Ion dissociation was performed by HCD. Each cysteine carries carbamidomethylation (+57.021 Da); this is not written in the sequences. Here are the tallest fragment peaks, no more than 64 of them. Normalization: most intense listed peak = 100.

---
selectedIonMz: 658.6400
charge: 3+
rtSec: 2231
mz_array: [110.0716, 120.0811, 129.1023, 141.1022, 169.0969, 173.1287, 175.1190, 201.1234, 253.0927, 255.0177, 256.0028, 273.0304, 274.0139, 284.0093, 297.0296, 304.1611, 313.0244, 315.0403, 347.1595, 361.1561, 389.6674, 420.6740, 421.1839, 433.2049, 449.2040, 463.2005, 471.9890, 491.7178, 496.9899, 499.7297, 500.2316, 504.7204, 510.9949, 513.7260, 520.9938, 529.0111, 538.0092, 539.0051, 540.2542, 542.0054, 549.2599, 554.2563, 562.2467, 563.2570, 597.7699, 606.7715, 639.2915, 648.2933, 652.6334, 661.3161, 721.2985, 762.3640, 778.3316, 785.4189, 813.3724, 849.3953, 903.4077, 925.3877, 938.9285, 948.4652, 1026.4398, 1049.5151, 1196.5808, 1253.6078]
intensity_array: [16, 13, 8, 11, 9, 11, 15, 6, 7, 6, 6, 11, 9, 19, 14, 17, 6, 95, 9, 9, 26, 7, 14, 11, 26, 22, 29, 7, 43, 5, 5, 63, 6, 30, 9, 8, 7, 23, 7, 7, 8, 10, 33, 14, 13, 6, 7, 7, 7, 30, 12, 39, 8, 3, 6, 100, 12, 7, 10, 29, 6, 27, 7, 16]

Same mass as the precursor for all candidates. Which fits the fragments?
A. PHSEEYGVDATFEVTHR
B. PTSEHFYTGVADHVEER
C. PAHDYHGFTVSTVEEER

PAHDYHGFTVSTVEEER, option C. Looking at matched b and y ions, we get 3 for A, 4 for B and 25 for C.

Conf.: 99%
Fragment annotation:
imm H	110.0716
imm F	120.0811
a2	141.1022
b2	169.0969
int(TV-CO)	173.1287
y1	175.1190
int(TV)	201.1234
int(HD)	253.0927
y2	304.1611
b6++	361.1561
b7++	389.6674
b4	421.1839
y3	433.2049
b8++	463.2005
b9-H2O++	504.7204
b9++	513.7260
b10-H2O++	554.2563
y4	562.2467
b10++	563.2570
b11-H2O++	597.7699
b11++	606.7715
b12-H2O++	648.2933
p-H2O+++	652.6334
y5	661.3161
b6	721.2985
y6	762.3640
b7	778.3316
y7	849.3953
y15++	903.4077
b8	925.3877
y16++	938.9285
y8	948.4652
b9	1026.4398
y9	1049.5151
y10	1196.5808
y11	1253.6078